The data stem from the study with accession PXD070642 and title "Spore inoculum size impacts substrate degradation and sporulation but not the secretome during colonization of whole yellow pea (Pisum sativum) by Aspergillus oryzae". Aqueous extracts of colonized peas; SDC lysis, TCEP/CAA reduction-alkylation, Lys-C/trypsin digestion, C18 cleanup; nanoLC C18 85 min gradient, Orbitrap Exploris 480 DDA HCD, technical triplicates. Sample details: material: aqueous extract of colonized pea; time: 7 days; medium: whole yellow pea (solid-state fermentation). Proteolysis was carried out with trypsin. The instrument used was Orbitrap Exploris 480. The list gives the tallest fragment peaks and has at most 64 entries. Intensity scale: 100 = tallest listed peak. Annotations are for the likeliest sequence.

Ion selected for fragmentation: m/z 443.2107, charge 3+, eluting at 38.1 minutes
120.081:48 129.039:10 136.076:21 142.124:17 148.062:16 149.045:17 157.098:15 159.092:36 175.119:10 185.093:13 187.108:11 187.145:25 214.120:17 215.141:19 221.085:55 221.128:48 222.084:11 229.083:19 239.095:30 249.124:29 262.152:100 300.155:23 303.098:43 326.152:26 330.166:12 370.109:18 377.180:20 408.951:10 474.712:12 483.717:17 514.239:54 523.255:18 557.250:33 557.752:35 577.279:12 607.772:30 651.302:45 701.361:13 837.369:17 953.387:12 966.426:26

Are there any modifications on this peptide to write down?
No modification to report.

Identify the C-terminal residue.
R, arginine.

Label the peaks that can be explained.
262.152 [y2], 514.239 [y4], 120.081 [immonium F], 221.128 [internal TF-CO], 651.302 [y5], 159.092 [immonium W], 557.752 [y8 2+ iso1], 557.250 [y8 2+], 607.772 [y9 2+], 249.124 [internal TF], 326.152 [y5 2+], 966.426 [y7], 187.145 [a2], 377.180 [y3], 215.141 [b2], 837.369 [y6], 483.717 [y7 2+], 474.712 [y7-H2O 2+], 175.119 [y1]

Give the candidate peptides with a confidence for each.
ITFEWHHDSR - confident, 99%

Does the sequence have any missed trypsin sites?
There are none.

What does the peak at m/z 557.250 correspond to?
m/z 557.250 is assigned as y8 2+, that is, the last 8 residues (FEWHHDSR), charge 2+.

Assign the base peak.
The peak at m/z 262.152 is y2: the last 2 residues (SR), charge 1+.